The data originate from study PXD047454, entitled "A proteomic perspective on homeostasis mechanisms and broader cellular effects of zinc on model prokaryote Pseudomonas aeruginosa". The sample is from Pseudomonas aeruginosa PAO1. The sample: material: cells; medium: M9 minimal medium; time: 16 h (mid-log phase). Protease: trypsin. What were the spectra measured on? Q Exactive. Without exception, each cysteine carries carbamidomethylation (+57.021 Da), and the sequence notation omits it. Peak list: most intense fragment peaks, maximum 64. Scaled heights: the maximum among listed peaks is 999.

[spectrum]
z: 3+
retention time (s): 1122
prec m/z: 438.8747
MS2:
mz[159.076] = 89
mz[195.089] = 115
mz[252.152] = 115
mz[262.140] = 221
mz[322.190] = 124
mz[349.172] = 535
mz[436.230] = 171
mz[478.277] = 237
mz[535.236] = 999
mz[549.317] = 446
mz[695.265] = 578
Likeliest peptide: LAHGVAACGESDK - very high, 99%
Mods: only the fixed ones
Calculated mass: 1313.6034 Da
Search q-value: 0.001
Ion assignments:
195.089 → int HG
262.140 → y(2)
322.190 → b(3)
349.172 → y(3)
478.277 → b(5)
535.236 → y(5)
549.317 → b(6)
695.265 → y(6)